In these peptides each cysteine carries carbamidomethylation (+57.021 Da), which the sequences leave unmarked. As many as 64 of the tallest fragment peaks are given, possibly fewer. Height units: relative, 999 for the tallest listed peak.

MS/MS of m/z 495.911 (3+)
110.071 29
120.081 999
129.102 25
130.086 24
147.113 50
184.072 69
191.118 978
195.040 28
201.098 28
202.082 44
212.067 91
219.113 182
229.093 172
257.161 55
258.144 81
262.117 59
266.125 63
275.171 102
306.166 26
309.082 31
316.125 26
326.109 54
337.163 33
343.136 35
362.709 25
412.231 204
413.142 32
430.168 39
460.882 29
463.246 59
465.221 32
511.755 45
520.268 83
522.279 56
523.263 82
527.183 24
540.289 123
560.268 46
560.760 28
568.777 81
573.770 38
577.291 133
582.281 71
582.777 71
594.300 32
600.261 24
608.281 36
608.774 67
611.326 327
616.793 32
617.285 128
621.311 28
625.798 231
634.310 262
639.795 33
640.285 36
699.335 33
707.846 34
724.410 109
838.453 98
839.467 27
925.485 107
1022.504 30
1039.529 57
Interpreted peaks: 120.081 [imm(F)] | 191.118 [a2] | 611.326 [y5] | 634.310 [y11^2] | 625.798 [y11-17^2] | 412.231 [y3] | 219.113 [b2] | 229.093 [int. NN] | 577.291 [y10^2] | 540.289 [y4] | 724.410 [y6] | 925.485 [y8] | 275.171 [y2] | 838.453 [y7] | 520.268 [y9^2] | 523.263 [y4-17] | 568.777 [y10-17^2] | 258.144 [y2-17] | 184.072 [int. NS-18] | 266.125 [int. QH] | 262.117 [int. FN] | 463.246 [y8^2] | 1039.529 [y9] | 522.279 [y4-18] | 257.161 [y2-18] | 147.113 [y1] | 511.755 [y9-17^2] | 202.082 [int. NS] | 430.168 [b4-17] | 343.136 [int. NNN] | 707.846 [y12^2] | 699.335 [y12-17^2] | 337.163 [int. AQH] | 465.221 [int. AQHQ] | 594.300 [y5-17] | 1022.504 [y9-17] | 110.071 [imm(H)] | 201.098 [int. NN-28] | 316.125 [int. NNS] | 306.166 [y5^2] | 129.102 [y1-18] | 362.709 [y6^2] | 130.086 [y1-17]
Shortlist:
* AFNNNSNLAQHQK	confident
Formula: C62H96N22O21 | Calculated monoisotopic mass: 1484.7120 Da | Intensity explained: 85% | Precursor neutral mass: 1484.711 Da

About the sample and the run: Recorded for this sample: run type: standard. Frag. method: HCD. Origin: chemical peptide synthesis.